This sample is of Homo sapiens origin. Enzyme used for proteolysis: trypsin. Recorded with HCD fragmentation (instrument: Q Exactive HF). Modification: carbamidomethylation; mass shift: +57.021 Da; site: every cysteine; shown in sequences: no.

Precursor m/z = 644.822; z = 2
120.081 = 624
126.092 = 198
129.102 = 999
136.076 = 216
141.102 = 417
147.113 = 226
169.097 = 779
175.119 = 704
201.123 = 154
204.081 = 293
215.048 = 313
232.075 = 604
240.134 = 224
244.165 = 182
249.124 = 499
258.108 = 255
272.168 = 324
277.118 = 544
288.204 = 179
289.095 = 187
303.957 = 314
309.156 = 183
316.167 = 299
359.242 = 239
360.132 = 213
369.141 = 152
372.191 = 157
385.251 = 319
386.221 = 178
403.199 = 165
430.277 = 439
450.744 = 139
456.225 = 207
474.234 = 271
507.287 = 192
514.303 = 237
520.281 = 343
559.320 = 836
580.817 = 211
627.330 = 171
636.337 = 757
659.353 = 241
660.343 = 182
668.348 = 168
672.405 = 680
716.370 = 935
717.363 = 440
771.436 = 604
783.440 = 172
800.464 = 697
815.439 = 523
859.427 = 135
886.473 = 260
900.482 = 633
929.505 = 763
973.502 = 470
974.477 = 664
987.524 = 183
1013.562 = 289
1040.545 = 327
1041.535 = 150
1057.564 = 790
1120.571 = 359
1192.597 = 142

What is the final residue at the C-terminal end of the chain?
R, arginine.

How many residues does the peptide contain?
Residue count: 11.

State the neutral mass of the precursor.
The m/z less the proton mass (1.00728), all multiplied by 2, is 1287.629 Da.

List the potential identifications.
ACQEQIEAALR
Estimated confidence: firm
Next best: nothing close

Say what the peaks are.
175.119: y1
288.204: y2
359.242: y3
430.277: y4
559.320: y5
672.405: y6
800.464: y7
929.505: y8
1057.564: y9
232.075: b2
360.132: b3
783.440: y7-NH3
1040.545: y9-NH3
520.281: y9-H2O^2+
204.081: a2
Looks chimeric with: EFLEKEELPR [z=2] - b2 277.118, y4 514.303, y6 771.436, y7 900.482, y8 1013.562